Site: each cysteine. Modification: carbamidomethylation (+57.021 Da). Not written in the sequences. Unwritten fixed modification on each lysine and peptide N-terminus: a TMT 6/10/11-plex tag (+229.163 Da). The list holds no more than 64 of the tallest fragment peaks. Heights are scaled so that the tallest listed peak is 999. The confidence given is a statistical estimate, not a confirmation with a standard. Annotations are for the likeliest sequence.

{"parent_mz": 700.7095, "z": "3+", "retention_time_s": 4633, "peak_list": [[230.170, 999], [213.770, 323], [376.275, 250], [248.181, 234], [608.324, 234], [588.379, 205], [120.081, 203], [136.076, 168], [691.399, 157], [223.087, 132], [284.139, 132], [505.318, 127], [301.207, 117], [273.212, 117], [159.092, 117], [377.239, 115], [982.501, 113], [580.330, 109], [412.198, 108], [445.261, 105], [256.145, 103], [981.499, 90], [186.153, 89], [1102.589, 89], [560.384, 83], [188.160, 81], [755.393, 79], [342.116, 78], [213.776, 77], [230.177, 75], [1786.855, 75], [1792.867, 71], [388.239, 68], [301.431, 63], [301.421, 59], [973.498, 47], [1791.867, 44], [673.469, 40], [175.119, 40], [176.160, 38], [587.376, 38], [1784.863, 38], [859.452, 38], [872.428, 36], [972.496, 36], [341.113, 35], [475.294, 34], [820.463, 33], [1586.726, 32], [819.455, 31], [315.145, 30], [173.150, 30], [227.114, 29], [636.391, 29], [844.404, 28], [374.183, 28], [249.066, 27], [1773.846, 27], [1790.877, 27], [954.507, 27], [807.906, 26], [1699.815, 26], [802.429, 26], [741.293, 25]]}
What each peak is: 376.28 (y1 +K) | 505.32 (y2 +E) | 691.40 (y3 +W) | 819.46 (y4 +Q) | 1102.59 (y6 +PW) | 301.21 (b1 +A) | 388.24 (b2 +S) | 445.26 (b3 +G) | 608.32 (b4 +Y) | 755.39 (b5 +F) | 802.43 (y4-NH3) | 981.50 (b7-NH3) | 273.21 (a1) | 580.33 (a4) | 412.20 (internal-PWQ) | 120.08 (Imm-F) | 136.08 (Imm-Y) | 159.09 (Imm-W) | 230.17 (intact tag)
Proposed peptide: ASGYFSRPWQWEK (very high)
Chemical formula: C94[13C]8H144N22[15N]2O24 | Monoisotopic mass: 2099.0994 Da | Bonds covered: 10 of 12 | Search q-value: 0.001 | Protein's organism: Mus musculus | Neutral mass: 2099.107 Da

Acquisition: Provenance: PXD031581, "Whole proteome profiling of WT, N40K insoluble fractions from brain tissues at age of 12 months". Material from Mus musculus was analysed. Experimental condition: run type: fraction series; material: hippocampus; time: 12 months of age; extract: RIPA-insoluble fraction (8 M urea, 2% SDS); tmt mix: wild type and N40K transgenic; fraction: 29. The sample was digested using trypsin. Setup: Q Exactive HF, HCD.